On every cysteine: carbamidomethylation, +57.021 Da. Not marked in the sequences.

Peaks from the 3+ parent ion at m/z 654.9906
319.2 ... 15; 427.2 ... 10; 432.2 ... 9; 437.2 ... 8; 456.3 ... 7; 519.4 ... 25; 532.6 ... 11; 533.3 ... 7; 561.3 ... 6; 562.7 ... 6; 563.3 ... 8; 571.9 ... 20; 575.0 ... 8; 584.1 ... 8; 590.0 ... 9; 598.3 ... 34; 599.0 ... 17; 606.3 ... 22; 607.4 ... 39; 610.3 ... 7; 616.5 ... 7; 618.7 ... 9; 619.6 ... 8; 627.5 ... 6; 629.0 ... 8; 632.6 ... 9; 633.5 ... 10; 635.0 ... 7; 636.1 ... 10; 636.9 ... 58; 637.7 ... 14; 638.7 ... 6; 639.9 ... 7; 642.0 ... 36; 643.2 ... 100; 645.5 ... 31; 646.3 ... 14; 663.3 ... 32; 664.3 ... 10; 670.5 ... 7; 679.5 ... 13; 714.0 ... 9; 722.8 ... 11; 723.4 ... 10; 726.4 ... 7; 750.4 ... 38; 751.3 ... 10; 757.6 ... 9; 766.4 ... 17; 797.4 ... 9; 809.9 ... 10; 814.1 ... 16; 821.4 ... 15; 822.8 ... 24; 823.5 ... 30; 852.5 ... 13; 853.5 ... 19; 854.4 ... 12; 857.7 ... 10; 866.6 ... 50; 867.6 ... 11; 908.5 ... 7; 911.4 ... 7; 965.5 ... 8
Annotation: y3 319.2, y4 432.2, b10²⁺ 456.3, y5 or b12-H2O²⁺ 519.4, b13²⁺ 571.9, b5 598.3, y6 606.3, b14²⁺ 607.4, y15-H2O²⁺ 610.3, b15-H2O²⁺ 642.0, y7 663.3, y7+i 664.3, b16²⁺ 679.5, b17-H2O²⁺ 714.0, b17²⁺ 722.8, b7 726.4, y8 750.4, y8+i 751.3, b18²⁺ 766.4, b8 797.4, y9 821.4, b20²⁺ 866.6, y10 908.5, b10 911.4, y11 965.5
Top candidate: RAEQLGAAGGSGSASGSSLSGR 99%
Mods: none | Elemental formula: C76H131N29O32 | Calculated monoisotopic mass: 1961.9515 Da | Mass error: -0.8 ppm | Explained intensity: 44% | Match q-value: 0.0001 | Protein match: DAAF9 N-terminal domain-containing protein (CHLRE_11g467556v5, A0A2K3D7A4) | Protein positions: 434-455 | Organism: Chlamydomonas reinhardtii | Observed mass: 1961.950 Da | Stretches of unproven order: R1-L5, G6-A7, G21-R22

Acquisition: The material is from Chlamydomonas reinhardtii. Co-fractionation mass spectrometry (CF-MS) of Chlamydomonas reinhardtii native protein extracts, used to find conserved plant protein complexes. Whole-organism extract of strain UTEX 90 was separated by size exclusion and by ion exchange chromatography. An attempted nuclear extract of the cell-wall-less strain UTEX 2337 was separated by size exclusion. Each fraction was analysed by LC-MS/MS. Experimental condition: run type: fraction series; material: whole cells; fraction: 50. Proteolysis was carried out with trypsin. Precursors were fragmented using CID. MS2 resolution: low (0.5 m/z tolerance).